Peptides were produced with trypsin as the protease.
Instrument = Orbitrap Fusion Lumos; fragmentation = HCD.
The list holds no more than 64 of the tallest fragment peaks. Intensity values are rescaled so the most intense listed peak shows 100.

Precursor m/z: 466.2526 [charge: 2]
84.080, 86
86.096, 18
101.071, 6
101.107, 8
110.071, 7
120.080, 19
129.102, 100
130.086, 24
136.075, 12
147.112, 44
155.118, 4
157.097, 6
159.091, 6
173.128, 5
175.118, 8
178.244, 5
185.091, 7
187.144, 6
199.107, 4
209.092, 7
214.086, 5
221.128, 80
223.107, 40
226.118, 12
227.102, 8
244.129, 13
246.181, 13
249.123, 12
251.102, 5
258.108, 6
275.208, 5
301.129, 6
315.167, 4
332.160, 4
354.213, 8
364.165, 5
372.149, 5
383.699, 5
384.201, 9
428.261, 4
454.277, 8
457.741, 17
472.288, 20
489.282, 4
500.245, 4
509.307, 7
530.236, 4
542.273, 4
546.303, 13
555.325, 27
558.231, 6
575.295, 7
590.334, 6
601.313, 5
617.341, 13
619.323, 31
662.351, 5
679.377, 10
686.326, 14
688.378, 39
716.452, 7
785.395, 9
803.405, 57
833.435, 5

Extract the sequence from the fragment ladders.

The precursor at m/z 466.2526, charge 2+, has a neutral mass of 930.491 Da.

Stepping through the y ions from the C-terminus, beginning from water plus a proton (19.018):
y1 147.112: +128.094 = K
y2 246.181: +99.069 = V
y4 489.282: +243.101 = a gap that fits D + Q, or E + N, or G + W (order open)
y5 546.303: +57.021 = G
y6 617.341: +71.038 = A
y7 688.378: +71.037 = A
y8 803.405: +115.027 = D
How far from the last y ion to MH+? 128.09 = K

b series, N-terminal residue first, counted from a proton (1.007):
b2 244.129: +243.122 = a gap that fits D + K, or R + S (order open)
b3 315.167: +71.038 = A
b ion 500.245: +185.078 = a gap that fits A + N, or G + Q (order open)
b ion 686.326: +186.081 = W
b ion 785.395: +99.069 = V
Remainder from the last b ion to MH+ minus water: 128.09 = K

Given the precursor mass, the b ion at 500.245 and the y ion at 489.282 break bonds that are 57.02 apart: G

The matching peptide is KDAAGGWVK; 930.492 Da is its calculated mass.

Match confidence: 99%
Peaks accounted for: 84.080 imm(K-NH3); 101.107 a1; 129.102 y1-H2O; 130.086 y1-NH3; 147.112 y1; 159.091 imm(W); 185.091 b4-NH3++; 226.118 b2-H2O; 227.102 b2-NH3; 244.129 b2; 246.181 y2; 258.108 DAA internal; 301.129 GGW internal; 315.167 b3; 457.741 precursor-NH3++; 489.282 y4; 500.245 b6; 546.303 y5; 617.341 y6; 686.326 b7; 688.378 y7; 785.395 b8; 803.405 y8